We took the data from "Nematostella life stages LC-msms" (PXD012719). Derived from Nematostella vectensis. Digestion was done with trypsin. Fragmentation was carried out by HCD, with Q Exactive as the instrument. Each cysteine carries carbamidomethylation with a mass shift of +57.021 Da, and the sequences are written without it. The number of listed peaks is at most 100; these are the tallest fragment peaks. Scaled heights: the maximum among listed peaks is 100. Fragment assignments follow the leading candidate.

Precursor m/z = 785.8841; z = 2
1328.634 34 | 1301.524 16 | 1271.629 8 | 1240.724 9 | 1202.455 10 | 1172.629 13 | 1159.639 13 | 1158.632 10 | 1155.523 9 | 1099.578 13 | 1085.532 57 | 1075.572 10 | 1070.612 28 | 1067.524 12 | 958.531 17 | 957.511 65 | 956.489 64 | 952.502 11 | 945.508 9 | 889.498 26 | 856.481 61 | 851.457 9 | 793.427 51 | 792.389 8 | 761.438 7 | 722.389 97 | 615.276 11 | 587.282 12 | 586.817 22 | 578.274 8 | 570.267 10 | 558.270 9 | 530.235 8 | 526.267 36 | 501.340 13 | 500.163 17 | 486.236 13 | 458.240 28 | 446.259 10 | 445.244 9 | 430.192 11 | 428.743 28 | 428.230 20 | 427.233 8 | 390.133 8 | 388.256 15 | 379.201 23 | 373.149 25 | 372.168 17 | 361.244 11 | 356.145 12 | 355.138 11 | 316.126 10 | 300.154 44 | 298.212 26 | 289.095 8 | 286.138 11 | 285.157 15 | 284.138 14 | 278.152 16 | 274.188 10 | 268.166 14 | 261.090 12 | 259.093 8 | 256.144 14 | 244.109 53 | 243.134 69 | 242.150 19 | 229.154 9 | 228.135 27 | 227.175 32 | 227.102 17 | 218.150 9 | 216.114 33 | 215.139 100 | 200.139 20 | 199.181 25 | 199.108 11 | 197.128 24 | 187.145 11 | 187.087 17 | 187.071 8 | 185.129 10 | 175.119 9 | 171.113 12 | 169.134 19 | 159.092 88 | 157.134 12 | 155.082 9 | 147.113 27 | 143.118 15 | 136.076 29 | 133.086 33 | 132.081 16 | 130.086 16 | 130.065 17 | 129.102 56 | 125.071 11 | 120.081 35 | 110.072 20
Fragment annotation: 147.113 -> y1 +K | 278.152 -> y2 +M | 379.201 -> y3 +T | 526.267 -> y4 +F | 722.389 -> y6 +PV | 793.427 -> y7 +A | 956.489 -> y8 +Y | 1085.532 -> y9 +E | 1328.634 -> y11 +GW | 243.134 -> b2 +LE | 300.154 -> b3 +G | 486.236 -> b4 +W | 615.276 -> b5 +E | 129.102 -> y1-H2O | 130.086 -> y1-NH3 | 1067.524 -> y9-H2O | 215.139 -> a2 | 458.240 -> a4 | 587.282 -> a5 | 268.166 -> internal-APV | 355.138 -> internal-EGW-H2O | 373.149 -> internal-EGW | 445.244 -> internal-PVFT | 120.081 -> immonium F | 136.076 -> immonium Y | 159.092 -> immonium W
Peptide: LEGWEYAPVFTMK (99%)
PTMs: none
Elemental formula: C75H107N15O20S
Bond coverage: 10 of 12
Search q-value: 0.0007
Species: Nematostella vectensis
Specificity: one end was not made by the enzyme
Order not fixed by the main ion series: L1-E2, P8-V9